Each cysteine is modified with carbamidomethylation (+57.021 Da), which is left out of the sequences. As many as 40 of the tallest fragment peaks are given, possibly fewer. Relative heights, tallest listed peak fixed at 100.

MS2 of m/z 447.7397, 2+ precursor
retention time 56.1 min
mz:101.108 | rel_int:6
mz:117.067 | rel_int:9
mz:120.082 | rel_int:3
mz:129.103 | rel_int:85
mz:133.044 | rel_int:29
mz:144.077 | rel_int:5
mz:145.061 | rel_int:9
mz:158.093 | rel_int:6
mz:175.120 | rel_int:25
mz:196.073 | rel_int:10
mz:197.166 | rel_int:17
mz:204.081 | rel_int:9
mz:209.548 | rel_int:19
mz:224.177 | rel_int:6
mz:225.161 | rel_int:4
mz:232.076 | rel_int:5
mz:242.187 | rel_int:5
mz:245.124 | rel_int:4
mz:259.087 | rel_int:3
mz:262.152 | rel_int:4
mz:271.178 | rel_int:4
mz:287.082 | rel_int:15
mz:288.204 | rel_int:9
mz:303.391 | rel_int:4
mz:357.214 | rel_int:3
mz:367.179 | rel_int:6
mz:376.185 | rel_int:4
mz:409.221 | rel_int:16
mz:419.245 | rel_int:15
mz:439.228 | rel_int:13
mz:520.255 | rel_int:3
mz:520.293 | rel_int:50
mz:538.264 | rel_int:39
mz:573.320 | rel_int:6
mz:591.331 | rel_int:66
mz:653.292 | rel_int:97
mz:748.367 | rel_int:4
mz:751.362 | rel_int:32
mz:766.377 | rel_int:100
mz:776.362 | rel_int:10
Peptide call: KLDEFSR
ID confidence: 0.99
Theoretical neutral mass: 893.4607 Da
Error: +4.7 ppm
Explained intensity: 44%
Bond coverage: 6 of 6
Protein: Succinate dehydrogenase assembly factor 4, mitochondrial (Sirup, Q9VLU6)
Location: 66-72
Organism: Drosophila melanogaster
Observed mass: 893.465 Da
Termini: one end was not made by the enzyme
Residues whose order the peaks leave open: none
What each peak is:
m/z 101.11: a1
m/z 120.08: Imm-F
m/z 158.09: y1-NH3
m/z 175.12: y1
m/z 224.18: b2-H2O
m/z 225.16: b2-NH3
m/z 242.19: b2
m/z 245.12: y2-NH3
m/z 262.15: y2
m/z 357.21: b3
m/z 409.22: y3
m/z 439.23: prec-NH3^2
m/z 520.26: y4-H2O
m/z 538.26: y4
m/z 653.29: y5
m/z 748.37: y6-H2O
m/z 766.38: y6

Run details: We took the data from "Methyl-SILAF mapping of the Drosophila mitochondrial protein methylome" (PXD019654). The biological source of the sample is Drosophila melanogaster. Larvae grown on holidic food with light or isotope-labelled serine; total larval proteins reduced, alkylated, trypsin-digested, desalted on C18; LC-MS/MS on Q Exactive HF. Enzyme used for proteolysis: trypsin. Fragmentation technique: HCD.